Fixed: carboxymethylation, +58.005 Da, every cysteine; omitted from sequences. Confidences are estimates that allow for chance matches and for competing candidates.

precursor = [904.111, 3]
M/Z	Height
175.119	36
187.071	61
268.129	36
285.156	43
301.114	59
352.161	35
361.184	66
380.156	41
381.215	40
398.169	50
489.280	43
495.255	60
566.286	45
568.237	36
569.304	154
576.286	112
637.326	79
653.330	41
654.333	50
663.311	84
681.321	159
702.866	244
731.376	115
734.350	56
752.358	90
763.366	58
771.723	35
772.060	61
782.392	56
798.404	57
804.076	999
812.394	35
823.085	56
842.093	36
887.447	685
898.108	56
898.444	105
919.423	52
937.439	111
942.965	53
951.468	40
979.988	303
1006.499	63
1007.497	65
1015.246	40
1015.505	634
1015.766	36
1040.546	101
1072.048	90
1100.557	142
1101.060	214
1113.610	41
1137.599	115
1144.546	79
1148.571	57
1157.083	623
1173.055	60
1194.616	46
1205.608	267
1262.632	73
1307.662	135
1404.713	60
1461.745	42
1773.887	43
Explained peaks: y1+ +R at 175.119; y3+ +GE at 361.184; y4+ +K at 489.280; y10+ at 1040.546; y11+ +P at 1137.599; y11++ at 569.304; y12+ +G at 1194.616; y13+ +P[Oxidation] at 1307.662; y13++ at 654.333; y14+ +P at 1404.713; y14++ at 702.866; y15+ +G at 1461.745; y15++ at 731.376; y19+ at 1773.887; y19++ at 887.447; y20++ +Q at 951.468; y21++ +G at 979.988; y22++ +A at 1015.505; y23++ +I at 1072.048; y24++ +G at 1100.557; y25++ +P[Oxidation] at 1157.083; y26++ +P at 1205.608; y27+++ +G at 823.085; y28++ +G at 1262.632; y28+++ at 842.093; b2+ +GE at 187.071; b4+ +GG at 301.114; b5+ +P at 398.169; b7+ +P[Oxidation]G at 568.237; b8+ +I at 681.321; b9+ +A at 752.358; b11+ +GQ at 937.439; y20-NH3++ at 942.965; y22-H2O++ at 1006.499; y25-NH3++ at 1148.571; b5-H2O+ at 380.156; b8-H2O+ at 663.311; b9-H2O+ at 734.350; b11-H2O+ at 919.423; a8+ at 653.330; p-H2O+++ at 898.108; p-NH3+++ at 898.444; internal GPP[Oxidation] at 268.129; internal QGV at 285.156; internal PP[Oxidation]GI at 381.215; y24++ iso1 at 1101.060
What it could be:
  GEGGPP[Oxidation]GIAGQPGGTGPP[Oxidation]GPP[Oxidation]GPQGVKGER - likely

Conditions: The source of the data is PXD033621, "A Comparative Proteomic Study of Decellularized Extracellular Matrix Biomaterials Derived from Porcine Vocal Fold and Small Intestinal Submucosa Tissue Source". Species of origin: Sus scrofa. Experimental condition: material: vocal fold; treatment: native (not decellularized). Digestion: trypsin. Analysis was carried out on Orbitrap Fusion.